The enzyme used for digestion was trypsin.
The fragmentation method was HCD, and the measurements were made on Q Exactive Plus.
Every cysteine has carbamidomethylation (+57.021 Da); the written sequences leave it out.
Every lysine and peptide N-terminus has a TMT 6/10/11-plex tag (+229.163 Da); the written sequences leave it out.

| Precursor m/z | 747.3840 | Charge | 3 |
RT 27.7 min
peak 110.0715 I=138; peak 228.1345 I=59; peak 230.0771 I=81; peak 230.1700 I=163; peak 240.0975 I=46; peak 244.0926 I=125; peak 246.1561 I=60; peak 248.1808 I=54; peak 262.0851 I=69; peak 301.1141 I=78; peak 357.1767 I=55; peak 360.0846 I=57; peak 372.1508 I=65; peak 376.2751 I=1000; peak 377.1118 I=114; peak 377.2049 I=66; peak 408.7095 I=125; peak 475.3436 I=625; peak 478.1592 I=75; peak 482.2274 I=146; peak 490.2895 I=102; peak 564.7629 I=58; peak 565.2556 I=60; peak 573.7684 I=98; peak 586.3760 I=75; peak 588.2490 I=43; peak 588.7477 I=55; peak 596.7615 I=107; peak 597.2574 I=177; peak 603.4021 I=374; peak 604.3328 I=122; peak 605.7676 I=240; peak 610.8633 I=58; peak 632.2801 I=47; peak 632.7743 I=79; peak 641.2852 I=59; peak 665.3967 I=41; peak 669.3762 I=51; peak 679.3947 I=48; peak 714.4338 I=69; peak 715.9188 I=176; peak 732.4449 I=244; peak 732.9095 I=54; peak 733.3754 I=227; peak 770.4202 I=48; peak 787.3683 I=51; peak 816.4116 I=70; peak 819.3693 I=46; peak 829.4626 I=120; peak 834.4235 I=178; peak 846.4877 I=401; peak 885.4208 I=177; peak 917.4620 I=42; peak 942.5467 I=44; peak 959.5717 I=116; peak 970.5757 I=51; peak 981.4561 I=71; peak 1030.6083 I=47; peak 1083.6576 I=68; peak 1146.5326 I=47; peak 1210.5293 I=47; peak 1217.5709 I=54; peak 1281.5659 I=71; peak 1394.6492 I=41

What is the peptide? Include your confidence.
M[+15.9949]LNETM[+15.9949]NDALNEQVK (99%)

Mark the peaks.
228.1345 is LN internal | 230.0771 is ND internal | 230.1700 is cleaved tag | 244.0926 is NE internal | 262.0851 is M[+15.9949]N internal | 301.1141 is NDA internal | 357.1767 is LNE internal | 372.1508 is NEQ internal | 376.2751 is y1 | 377.1118 is M[+15.9949]ND internal | 377.2049 is b1 | 475.3436 is y2 | 478.1592 is TM[+15.9949]ND internal | 490.2895 is b2 | 586.3760 is y3-NH3 | 603.4021 is y3 | 604.3328 is b3 | 669.3762 is b4-CH4SO | 714.4338 is y4-H2O | 732.4449 is y4 | 733.3754 is b4 | 770.4202 is b5-CH4SO | 816.4116 is b5-H2O | 829.4626 is y5-NH3 | 834.4235 is b5 | 846.4877 is y5 | 917.4620 is b6-CH4SO | 942.5467 is y6-NH3 | 959.5717 is y6 | 981.4561 is b6 | 1030.6083 is y7 | 1146.5326 is b8-CH4SO | 1210.5293 is b8 | 1217.5709 is b9-CH4SO | 1281.5659 is b9 | 1394.6492 is b10

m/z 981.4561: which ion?
The identity of the m/z 981.4561 peak is b6: the first 6 residues (MLNETM), charge 1+.